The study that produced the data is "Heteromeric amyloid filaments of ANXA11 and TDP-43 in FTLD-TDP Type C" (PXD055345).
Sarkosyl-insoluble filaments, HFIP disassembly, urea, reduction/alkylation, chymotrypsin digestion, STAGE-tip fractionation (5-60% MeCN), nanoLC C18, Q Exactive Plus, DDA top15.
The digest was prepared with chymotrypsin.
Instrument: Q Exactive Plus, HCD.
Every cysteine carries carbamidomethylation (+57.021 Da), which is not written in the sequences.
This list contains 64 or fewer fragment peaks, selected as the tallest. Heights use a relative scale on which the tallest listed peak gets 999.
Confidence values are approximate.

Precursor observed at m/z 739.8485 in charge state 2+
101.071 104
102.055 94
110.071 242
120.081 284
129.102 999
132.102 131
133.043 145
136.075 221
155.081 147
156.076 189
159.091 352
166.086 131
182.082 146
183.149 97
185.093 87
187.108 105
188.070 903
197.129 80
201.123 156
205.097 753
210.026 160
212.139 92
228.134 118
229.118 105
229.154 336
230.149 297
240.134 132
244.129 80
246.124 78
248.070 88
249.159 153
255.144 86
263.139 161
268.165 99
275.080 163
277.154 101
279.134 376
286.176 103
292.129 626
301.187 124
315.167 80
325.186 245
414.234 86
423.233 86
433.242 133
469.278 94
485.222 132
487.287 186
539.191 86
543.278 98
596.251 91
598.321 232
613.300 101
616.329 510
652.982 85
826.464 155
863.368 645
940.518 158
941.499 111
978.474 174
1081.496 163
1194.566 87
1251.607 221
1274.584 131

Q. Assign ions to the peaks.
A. 205.10 (y(1)); 863.37 (y(7)); 292.13 (y(2)); 616.33 (b(6)); 159.09 (imm W); 230.15 (b(2)); 325.19 (internal-PLN); 598.32 (b(6)-H2O); 487.29 (b(5)); 826.46 (b(8)); 133.04 (imm C(cam)); 301.19 (b(3)); 469.28 (b(5)-H2O); 102.06 (imm E); 212.14 (b(2)-H2O); 539.19 (y(4))

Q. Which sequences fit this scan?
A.
  TKASVEPLNCSSW | near certain, 99%

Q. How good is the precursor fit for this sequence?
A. The mass error is -3.2 ppm, as the calculated m/z is 739.8508.

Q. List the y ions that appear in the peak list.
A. y1, y2, y4 and y7.

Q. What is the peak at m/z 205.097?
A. The peak at m/z 205.097 is the ion y(1), which here means the last residue (W), charge 1+.